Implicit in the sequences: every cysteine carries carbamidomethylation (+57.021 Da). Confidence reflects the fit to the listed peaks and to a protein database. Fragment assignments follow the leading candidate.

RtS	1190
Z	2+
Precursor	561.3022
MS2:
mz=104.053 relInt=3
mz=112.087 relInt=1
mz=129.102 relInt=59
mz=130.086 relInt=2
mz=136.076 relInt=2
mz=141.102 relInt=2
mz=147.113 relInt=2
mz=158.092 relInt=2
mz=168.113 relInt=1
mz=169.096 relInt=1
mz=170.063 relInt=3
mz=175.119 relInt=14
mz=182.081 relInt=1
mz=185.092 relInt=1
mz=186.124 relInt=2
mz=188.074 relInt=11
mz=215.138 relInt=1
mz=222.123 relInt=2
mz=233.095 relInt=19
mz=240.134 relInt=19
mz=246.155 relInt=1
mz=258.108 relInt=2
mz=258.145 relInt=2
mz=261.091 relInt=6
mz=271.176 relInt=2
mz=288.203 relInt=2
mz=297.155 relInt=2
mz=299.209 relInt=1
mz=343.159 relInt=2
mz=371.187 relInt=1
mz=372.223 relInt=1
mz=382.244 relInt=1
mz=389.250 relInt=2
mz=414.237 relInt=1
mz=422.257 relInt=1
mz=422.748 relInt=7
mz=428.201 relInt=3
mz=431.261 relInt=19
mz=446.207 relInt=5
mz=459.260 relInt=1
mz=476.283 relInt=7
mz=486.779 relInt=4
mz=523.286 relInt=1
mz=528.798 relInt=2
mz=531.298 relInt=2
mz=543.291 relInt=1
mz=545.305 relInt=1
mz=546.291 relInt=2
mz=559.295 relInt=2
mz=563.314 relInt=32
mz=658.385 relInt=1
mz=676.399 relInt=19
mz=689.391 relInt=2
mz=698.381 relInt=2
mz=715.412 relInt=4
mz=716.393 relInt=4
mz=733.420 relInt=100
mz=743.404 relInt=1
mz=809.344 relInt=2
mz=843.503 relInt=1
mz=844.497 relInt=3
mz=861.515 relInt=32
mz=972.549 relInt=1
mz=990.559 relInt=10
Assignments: 104.05 immonium M; 112.09 immonium R-NH3; 158.09 y1-NH3; 175.12 y1; 186.12 int(KG); 215.14 int(TI); 233.10 a2; 240.13 int(EK-H2O); 258.15 int(EK); 261.09 b2; 271.18 y2-NH3; 288.20 y2; 299.21 int(KGL); 372.22 y3-NH3; 389.25 y3; 422.26 y8-H2O^2; 422.75 y8-NH3^2; 431.26 y8^2; 446.21 b4; 459.26 y4-NH3; 476.28 y4; 486.78 y9-H2O^2; 531.30 a5; 545.31 y5-H2O; 546.29 y5-NH3; 559.30 b5; 563.31 y5; 658.39 y6-H2O; 676.40 y6; 715.41 y7-H2O; 716.39 y7-NH3; 733.42 y7; 843.50 y8-H2O; 861.52 y8; 972.55 y9-H2O; 990.56 y9
Peptide: MEKGLSSTIR, secure, 99%
Theoretical neutral mass: 1120.5910 Da; Error: -1.1 ppm; Backbone bonds with an ion: 9 of 9; Neutral mass: 1120.590 Da

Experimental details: Recorded for this sample: run type: standard. Fragmentation mode: HCD. These are synthetic peptides, not a digest.